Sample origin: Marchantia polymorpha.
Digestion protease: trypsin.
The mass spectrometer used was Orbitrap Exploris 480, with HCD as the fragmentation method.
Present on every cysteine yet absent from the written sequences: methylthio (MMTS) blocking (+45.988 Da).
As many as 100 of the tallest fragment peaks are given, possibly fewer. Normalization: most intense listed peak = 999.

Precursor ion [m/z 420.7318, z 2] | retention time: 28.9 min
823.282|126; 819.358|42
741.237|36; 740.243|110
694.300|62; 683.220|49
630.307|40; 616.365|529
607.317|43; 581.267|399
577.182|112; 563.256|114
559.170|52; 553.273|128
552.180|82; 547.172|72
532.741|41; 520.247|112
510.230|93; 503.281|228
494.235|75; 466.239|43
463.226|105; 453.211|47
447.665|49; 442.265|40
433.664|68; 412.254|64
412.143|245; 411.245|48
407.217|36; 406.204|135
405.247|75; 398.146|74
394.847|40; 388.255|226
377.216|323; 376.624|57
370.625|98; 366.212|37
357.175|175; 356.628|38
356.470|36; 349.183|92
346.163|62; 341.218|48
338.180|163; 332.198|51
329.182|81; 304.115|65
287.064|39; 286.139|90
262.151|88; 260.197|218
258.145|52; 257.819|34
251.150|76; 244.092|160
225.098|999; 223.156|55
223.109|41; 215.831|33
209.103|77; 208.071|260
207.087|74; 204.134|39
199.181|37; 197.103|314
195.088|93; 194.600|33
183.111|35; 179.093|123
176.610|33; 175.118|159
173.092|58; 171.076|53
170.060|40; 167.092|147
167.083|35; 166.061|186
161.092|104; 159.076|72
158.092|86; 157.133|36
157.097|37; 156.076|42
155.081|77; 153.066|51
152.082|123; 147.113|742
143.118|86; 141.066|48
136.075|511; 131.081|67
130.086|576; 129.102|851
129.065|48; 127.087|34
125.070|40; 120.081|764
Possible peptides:
- SHLDGALK (0.99)
Formula: C36H61N11O12 | Calculated mass: 839.4501 Da | Explained intensity: 49% | Cleavages seen: 7 of 7 | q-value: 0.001 | Specificity: one end was not made by the enzyme | Residues whose order the peaks leave open: none
Assignments: 129.10 = y1-H2O, 130.09 = y1-NH3, 147.11 = y1, 197.10 = a2, 207.09 = b2-H2O, 225.10 = b2, 244.09 = internal-DGA, 260.20 = y2, 286.14 = internal-LDG, 338.18 = b3, 357.18 = internal-LDGA, 377.22 = y7++, 388.26 = y4, 453.21 = b4, 503.28 = y5, 510.23 = b5, 553.27 = a6, 563.26 = b6-H2O, 581.27 = b6, 616.37 = y6